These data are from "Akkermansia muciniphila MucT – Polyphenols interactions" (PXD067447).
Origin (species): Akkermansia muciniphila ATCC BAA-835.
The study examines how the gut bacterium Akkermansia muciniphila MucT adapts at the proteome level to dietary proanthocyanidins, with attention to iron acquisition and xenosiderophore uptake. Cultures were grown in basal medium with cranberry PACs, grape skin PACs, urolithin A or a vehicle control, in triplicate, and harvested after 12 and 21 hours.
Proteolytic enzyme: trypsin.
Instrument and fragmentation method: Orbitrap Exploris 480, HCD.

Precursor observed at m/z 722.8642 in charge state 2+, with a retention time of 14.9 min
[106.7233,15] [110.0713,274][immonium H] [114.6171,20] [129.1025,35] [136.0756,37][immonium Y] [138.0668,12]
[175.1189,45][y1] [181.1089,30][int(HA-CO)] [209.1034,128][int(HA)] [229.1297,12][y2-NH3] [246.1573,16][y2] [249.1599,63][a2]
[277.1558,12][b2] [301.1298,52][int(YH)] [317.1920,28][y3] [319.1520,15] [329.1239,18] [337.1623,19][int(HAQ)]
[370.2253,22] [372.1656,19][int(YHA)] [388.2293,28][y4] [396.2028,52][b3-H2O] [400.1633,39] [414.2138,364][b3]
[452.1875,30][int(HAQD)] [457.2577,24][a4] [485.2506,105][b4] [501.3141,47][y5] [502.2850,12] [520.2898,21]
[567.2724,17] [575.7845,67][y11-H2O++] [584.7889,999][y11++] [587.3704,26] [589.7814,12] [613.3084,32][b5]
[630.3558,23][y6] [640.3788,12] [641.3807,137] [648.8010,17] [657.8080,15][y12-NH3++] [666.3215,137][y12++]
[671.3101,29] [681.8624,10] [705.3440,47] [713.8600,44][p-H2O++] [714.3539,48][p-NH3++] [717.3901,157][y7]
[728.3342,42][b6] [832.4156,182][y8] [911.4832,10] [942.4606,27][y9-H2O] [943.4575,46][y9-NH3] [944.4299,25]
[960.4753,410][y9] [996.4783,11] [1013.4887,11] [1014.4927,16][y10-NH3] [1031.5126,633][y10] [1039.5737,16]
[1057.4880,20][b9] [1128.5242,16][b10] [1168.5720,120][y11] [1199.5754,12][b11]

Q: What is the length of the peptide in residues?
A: It contains 13 residues.

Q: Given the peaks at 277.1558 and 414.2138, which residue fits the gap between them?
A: Subtraction gives 137.0580, which matches the residue mass of histidine (H) (137.0589).

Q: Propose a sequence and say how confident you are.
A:
* LYHAQDSELAAAR, probability 0.99

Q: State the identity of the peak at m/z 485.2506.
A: The signal at m/z 485.2506 is annotated b4: the first 4 residues (LYHA), charge 1+.